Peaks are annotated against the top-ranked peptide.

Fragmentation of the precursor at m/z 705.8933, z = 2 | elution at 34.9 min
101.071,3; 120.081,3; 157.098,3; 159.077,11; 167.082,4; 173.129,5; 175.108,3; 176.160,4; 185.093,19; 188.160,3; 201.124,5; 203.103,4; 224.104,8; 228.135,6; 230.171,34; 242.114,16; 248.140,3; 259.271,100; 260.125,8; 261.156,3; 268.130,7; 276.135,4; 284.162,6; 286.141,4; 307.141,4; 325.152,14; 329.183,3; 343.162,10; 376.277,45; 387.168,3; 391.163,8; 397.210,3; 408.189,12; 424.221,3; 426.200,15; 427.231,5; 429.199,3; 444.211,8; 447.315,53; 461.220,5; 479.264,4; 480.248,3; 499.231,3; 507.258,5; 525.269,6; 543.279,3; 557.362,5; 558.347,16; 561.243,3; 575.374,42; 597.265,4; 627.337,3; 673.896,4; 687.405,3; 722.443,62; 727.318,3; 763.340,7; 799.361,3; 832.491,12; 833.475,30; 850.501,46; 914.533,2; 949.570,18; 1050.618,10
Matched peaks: y1 = 376.28, y2 = 447.32, y3 = 575.37, y4 = 722.44, y5 = 850.50, y6 = 949.57, y7 = 1050.62, b2 = 159.08, b3 = 260.13, y3-H2O = 557.36, y3-NH3 = 558.35, y5-NH3 = 833.48, b3-H2O = 242.11, b4-H2O = 343.16, b5-H2O = 444.21, b6-H2O = 543.28, internal TV-CO = 173.13, internal TT-CO = 175.11, internal TT-H2O = 185.09, internal TV = 201.12, internal TT = 203.10, internal VQ = 228.14, internal QF-CO = 248.14, internal QF = 276.14, internal TVQ = 329.18, imm Q = 101.07, imm F = 120.08, tag ion = 230.17
Putative peptide: TGTTTVQFQAK(+229.16)
Assignment confidence: 0.99
Could also be: none
Molecular formula: C59[13C]4H104N15[15N]O20
Theoretical neutral mass: 1409.7717 Da
Mass error: +0.2 ppm
Cleavages seen: 9 of 10
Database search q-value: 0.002
Taxon: Bacillus subtilis
Neutral mass: 1409.772 Da

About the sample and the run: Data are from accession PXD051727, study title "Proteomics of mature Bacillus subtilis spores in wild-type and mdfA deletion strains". Taxonomy: Bacillus subtilis PY79. Conditions of this sample: strain: PY79; material: mature spores; extract: high pH reversed-phase peptide fraction; fraction: 3. Enzymatic digestion was performed using trypsin. These spectra were measured on Orbitrap Fusion.